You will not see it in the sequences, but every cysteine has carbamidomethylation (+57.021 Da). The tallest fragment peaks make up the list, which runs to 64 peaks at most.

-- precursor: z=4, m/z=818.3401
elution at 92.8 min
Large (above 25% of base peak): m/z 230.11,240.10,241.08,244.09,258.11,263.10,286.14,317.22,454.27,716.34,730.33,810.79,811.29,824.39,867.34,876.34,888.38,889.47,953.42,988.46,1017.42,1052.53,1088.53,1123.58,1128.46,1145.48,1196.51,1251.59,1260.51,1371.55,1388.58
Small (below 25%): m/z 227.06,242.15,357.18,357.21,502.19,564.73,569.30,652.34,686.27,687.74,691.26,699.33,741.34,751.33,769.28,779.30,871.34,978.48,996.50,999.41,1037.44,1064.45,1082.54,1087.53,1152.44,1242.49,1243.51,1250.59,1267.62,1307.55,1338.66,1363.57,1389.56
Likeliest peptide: QEFDTM(+15.99)EDHAGDYTLLQDQEGDM(+15.99)DHGLK
Confidence in the match: strong
Not ruled out: none found
PTMs: oxidation on M6 and oxidation on M23 | Molecular formula: C135H200N36O55S2 | Bond coverage: 11 of 27 | Source protein: Microtubule-associated protein tau (Mapt, P10637) | Taxon: Mus musculus | Order taken from the database: Q1-E2, F3-L15, G21-D22, G26-K28
Marked peaks:
230.11	a2
240.10	b2-H2O
241.08	b2-NH3
242.15	int(LQ)
244.09	int(QD)
258.11	b2
263.10	int(FD)
317.22	y3
357.18	int(LQD)
454.27	y4
502.19	b4-H2O
564.73	y10-NH3++
569.30	y5
652.34	y6-CH4SO
687.74	b12-H2O++
716.34	y6
751.33	y13++
769.28	b13-H2O++
824.39	y8-CH4SO
876.34	b15-H2O++
888.38	y8
999.41	y9-H2O
1017.42	y9
1128.46	y10-NH3
1145.48	y10
1196.51	y11-CH4SO
1242.49	y11-H2O
1243.51	y11-H2O 13C
1260.51	y11
1371.55	y12-NH3
1388.58	y12

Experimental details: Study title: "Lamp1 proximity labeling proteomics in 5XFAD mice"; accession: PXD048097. Sample species: Mus musculus. Conditions of this sample: treatment: proximity labeling with Lamp1 bait. The digest was prepared with trypsin. Recorded with HCD fragmentation (instrument: Q Exactive).